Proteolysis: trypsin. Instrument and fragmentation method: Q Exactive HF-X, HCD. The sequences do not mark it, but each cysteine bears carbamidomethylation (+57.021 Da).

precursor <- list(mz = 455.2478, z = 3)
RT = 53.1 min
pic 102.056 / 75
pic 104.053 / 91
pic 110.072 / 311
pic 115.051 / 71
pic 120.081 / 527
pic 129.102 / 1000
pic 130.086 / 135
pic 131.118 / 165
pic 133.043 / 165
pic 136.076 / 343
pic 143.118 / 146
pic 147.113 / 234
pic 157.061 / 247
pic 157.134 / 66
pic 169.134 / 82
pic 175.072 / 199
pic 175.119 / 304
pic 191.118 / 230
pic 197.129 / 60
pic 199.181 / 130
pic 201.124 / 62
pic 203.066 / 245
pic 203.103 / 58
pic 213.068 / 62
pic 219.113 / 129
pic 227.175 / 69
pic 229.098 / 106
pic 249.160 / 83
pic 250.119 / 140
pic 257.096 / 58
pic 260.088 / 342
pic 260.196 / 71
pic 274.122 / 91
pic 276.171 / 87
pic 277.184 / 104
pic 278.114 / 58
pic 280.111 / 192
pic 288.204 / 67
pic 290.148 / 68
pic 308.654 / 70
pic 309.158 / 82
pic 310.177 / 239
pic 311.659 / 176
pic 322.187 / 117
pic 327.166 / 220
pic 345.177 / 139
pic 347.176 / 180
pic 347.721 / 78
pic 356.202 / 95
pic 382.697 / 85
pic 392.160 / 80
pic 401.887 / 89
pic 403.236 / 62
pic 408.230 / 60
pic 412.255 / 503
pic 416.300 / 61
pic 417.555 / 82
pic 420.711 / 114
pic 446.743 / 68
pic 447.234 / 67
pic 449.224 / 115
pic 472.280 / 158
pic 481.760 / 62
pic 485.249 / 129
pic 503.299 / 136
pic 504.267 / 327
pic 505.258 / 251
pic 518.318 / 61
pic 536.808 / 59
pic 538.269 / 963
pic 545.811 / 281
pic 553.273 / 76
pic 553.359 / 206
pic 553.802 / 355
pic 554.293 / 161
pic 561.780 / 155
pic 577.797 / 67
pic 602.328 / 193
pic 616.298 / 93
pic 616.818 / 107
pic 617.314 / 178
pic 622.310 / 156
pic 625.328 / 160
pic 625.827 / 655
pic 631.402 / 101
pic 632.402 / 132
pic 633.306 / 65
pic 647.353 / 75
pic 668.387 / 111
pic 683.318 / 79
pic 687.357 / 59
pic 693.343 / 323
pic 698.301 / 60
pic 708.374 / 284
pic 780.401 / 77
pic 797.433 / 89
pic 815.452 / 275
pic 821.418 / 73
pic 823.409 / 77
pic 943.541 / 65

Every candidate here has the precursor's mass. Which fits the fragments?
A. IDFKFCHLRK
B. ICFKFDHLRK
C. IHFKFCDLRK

B - ICFKFDHLRK. Matched b and y ions stand at 5 for A, 12 for B and 3 for C.

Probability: 99%
Annotated peaks: y1 +K at 147.113, y3 +LR at 416.300, y4 +H at 553.359, y4^2+ at 277.184, y5 +D at 668.387, y6 +F at 815.452, y6^2+ at 408.230, y7 +K at 943.541, y7^2+ at 472.280, y8^2+ +F at 545.811, y9^2+ +C at 625.827, y9^3+ at 417.555, b2 +IC at 274.122, y1-H2O at 129.102, y1-NH3 at 130.086, y6-H2O at 797.433, y8-H2O^2+ at 536.808, y9-H2O^2+ at 616.818, y9-NH3^2+ at 617.314, int(FKFD) at 538.269, imm. H at 110.072, imm. F at 120.081, imm. C(cam) at 133.043